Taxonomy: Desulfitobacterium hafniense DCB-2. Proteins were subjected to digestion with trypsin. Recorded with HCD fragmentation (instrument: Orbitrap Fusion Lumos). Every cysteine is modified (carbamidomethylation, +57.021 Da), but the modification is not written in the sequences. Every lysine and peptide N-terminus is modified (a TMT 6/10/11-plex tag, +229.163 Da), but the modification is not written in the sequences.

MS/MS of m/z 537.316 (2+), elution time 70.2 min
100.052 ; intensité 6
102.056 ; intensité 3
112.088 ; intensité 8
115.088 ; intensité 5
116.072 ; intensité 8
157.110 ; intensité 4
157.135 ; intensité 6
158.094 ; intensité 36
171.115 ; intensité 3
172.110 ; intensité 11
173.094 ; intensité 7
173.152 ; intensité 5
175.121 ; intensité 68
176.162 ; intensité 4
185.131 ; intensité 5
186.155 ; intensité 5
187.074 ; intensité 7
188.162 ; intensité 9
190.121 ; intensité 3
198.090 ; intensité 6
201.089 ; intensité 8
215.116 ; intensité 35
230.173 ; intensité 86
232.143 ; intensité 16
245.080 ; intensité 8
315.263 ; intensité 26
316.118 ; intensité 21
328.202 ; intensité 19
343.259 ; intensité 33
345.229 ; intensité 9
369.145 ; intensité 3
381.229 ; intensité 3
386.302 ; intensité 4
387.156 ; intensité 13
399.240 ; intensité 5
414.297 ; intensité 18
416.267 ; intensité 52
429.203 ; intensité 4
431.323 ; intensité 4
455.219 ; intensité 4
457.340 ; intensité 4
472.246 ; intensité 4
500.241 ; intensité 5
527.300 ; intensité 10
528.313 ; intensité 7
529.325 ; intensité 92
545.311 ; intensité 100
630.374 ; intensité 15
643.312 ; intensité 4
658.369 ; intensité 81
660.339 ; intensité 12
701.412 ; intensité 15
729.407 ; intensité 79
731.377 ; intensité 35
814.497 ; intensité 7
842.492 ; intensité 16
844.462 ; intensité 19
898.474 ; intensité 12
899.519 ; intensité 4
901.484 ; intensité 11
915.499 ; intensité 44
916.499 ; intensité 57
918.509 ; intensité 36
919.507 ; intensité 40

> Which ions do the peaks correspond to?
| m/z | ion |
|---|---|
| 102.056 | immonium E |
| 112.088 | immonium R-17 |
| 157.110 | y1-18 |
| 157.135 | int(AL-28) |
| 158.094 | y1-17 |
| 171.115 | int(LG) |
| 173.094 | int(EA-28) |
| 175.121 | y1 |
| 185.131 | int(AL) |
| 187.074 | int(AD) |
| 201.089 | int(EA) |
| 215.116 | y2-17 |
| 230.173 | whole tag |
| 232.143 | y2 |
| 245.080 | int(DE) |
| 315.263 | a1 |
| 316.118 | int(ADE) |
| 328.202 | y3-17 |
| 343.259 | b1 |
| 345.229 | y3 |
| 386.302 | a2 |
| 387.156 | int(ADEA) |
| 399.240 | y4-17 |
| 414.297 | b2 |
| 416.267 | y4 |
| 429.203 | int(DEAL) |
| 527.300 | y5-18 |
| 528.313 | p-18(2+) |
| 529.325 | b3 |
| 545.311 | y5 |
| 630.374 | a4 |
| 643.312 | y6-17 |
| 658.369 | b4 |
| 660.339 | y6 |
| 701.412 | a5 |
| 729.407 | b5 |
| 731.377 | y7 |
| 814.497 | a6 |
| 842.492 | b6 |
| 899.519 | b7 |

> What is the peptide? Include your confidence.
* LADEALGR (secure)

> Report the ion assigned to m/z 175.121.
The annotation at m/z 175.121 is y1, which stands for the last residue (R), charge 1+.